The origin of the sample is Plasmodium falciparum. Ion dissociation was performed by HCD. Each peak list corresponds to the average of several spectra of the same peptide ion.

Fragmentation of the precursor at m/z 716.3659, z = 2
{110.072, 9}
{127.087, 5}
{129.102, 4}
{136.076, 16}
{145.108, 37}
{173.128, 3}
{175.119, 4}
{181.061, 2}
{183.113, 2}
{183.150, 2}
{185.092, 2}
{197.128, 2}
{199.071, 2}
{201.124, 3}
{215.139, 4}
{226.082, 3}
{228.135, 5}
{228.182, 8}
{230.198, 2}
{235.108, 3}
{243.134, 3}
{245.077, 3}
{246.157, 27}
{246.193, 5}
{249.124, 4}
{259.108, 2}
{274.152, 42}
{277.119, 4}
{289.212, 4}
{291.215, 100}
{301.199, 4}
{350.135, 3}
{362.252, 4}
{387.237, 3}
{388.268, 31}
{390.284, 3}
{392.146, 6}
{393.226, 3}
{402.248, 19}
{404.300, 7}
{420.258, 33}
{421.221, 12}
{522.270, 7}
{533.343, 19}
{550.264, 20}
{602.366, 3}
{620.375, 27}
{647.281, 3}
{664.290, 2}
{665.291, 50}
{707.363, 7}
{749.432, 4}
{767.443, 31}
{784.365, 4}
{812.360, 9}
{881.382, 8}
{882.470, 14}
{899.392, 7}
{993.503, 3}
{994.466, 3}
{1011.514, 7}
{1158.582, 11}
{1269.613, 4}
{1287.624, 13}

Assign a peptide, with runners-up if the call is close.
1) [+144.1021]-EFEDFSLEK[+144.1021], probability 99%

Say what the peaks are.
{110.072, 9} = none
{127.087, 5} = none
{129.102, 4} = none
{136.076, 16} = none
{145.108, 37} = intact tag
{173.128, 3} = internal SL-CO
{175.119, 4} = none
{181.061, 2} = none
{183.113, 2} = internal SL-H2O
{183.150, 2} = none
{185.092, 2} = none
{197.128, 2} = none
{199.071, 2} = none
{201.124, 3} = internal SL
{215.139, 4} = internal LE-CO
{226.082, 3} = none
{228.135, 5} = none
{228.182, 8} = none
{230.198, 2} = none
{235.108, 3} = internal FS
{243.134, 3} = internal LE
{245.077, 3} = internal ED
{246.157, 27} = a1
{246.193, 5} = none
{249.124, 4} = internal FE-CO
{259.108, 2} = internal FE-H2O
{274.152, 42} = b1
{277.119, 4} = internal FE
{289.212, 4} = none
{291.215, 100} = y1
{301.199, 4} = none
{350.135, 3} = internal DFS
{362.252, 4} = none
{387.237, 3} = none
{388.268, 31} = none
{390.284, 3} = none
{392.146, 6} = internal FED
{393.226, 3} = a2
{402.248, 19} = y2-H2O
{404.300, 7} = none
{420.258, 33} = y2
{421.221, 12} = b2
{522.270, 7} = a3
{533.343, 19} = y3
{550.264, 20} = b3
{602.366, 3} = y4-H2O
{620.375, 27} = y4
{647.281, 3} = b4-H2O
{664.290, 2} = none
{665.291, 50} = b4
{707.363, 7} = prec-H2O++
{749.432, 4} = y5-H2O
{767.443, 31} = y5
{784.365, 4} = a5
{812.360, 9} = b5
{881.382, 8} = b6-H2O
{882.470, 14} = y6
{899.392, 7} = b6
{993.503, 3} = y7-H2O
{994.466, 3} = b7-H2O
{1011.514, 7} = y7
{1158.582, 11} = y8
{1269.613, 4} = none
{1287.624, 13} = none

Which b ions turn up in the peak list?
b1, b2, b3, b4, b5 and b6.

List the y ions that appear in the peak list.
y1, y2, y3, y4, y5, y6, y7 and y8.